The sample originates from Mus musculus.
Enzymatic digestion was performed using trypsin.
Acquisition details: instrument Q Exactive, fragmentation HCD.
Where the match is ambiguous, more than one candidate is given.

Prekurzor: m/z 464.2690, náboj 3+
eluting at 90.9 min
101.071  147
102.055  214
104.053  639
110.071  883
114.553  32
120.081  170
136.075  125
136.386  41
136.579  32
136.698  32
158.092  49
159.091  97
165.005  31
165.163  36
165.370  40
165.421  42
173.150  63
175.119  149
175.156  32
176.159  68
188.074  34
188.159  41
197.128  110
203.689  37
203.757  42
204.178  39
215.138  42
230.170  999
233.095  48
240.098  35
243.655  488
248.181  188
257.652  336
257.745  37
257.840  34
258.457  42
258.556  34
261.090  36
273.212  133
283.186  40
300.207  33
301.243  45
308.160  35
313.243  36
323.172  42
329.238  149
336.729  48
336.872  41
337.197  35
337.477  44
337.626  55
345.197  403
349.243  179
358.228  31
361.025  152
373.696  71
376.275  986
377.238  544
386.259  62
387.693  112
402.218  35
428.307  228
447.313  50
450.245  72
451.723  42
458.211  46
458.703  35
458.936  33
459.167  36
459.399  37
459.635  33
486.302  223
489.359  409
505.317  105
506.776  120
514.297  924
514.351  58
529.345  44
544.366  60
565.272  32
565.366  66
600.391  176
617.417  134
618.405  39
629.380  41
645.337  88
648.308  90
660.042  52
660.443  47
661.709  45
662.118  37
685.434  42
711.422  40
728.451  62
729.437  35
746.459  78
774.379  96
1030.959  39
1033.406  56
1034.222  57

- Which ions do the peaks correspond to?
  y1	376.275
y2	489.359
y3	617.417
y4	746.459
b1	377.238
b2	514.297
b2²⁺	257.652
b3	645.337
b3²⁺	323.172
b4	774.379
b4²⁺	387.693
b5²⁺	451.723
y3-NH3	600.391
y4-H2O	728.451
y4-NH3	729.437
a1	349.243
a2	486.302
internal ME-CO	233.095
internal ME	261.090
Imm-Q	101.071
Imm-E	102.055
Imm-M	104.053
Imm-H	110.071
Imm-F	120.081
cleaved tag	230.170

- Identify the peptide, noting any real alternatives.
  (+229.16)-FHMEQLK(+229.16)
Reliability: 99%
Other contenders: none